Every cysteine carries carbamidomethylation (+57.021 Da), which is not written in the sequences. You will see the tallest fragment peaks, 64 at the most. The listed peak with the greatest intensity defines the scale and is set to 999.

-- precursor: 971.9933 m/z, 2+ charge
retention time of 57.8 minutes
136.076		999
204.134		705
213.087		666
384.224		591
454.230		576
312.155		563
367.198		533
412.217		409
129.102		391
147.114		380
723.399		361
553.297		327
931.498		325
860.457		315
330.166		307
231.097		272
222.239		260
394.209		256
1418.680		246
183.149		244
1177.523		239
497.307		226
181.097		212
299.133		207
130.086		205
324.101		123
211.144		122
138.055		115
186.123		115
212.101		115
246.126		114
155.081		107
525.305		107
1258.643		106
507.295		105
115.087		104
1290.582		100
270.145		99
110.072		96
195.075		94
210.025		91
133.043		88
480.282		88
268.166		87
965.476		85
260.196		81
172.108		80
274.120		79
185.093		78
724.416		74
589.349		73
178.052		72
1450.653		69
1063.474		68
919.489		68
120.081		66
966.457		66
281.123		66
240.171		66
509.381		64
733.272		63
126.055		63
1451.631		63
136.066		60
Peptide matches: {"SGGPLLCNNVAHGIVSYGK": "99%"}
Modified residues: only the fixed ones; Molecular formula: C84H135N25O26S; Theoretical neutral mass: 1941.9731 Da; Backbone bonds with an ion: 12 of 18; Protein: Cathepsin G (CTSG, P08311); Position in protein: 201-219; Order not shown by the fragments: S1-P4, N8-V10, G13-I14
Peaks accounted for: immonium H = 110.072, y1-H2O = 129.102, y1-NH3 = 130.086, immonium C(cam) = 133.043, immonium Y = 136.076, y1 = 147.114, int GP = 155.081, int PL-CO = 183.149, y2-H2O = 186.123, y2 = 204.134, int PL = 211.144, int GGP = 212.101, int LC-CO = 246.126, int GPL = 268.166, int LC = 274.120, b4-H2O = 281.123, b4 = 299.133, y3 = 367.198, a5 = 384.224, b5-H2O = 394.209, b5 = 412.217, y4 = 454.230, a6 = 497.307, b6-H2O = 507.295, b6 = 525.305, y5 = 553.297, y7 = 723.399, y8 = 860.457, y9 = 931.498, y12 = 1258.643, y13 = 1418.680

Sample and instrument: Species of origin: Homo sapiens. Sample details: material: colon tissue; method: LC-MS/MS, Q Exactive HF. Fragmentation mode: HCD.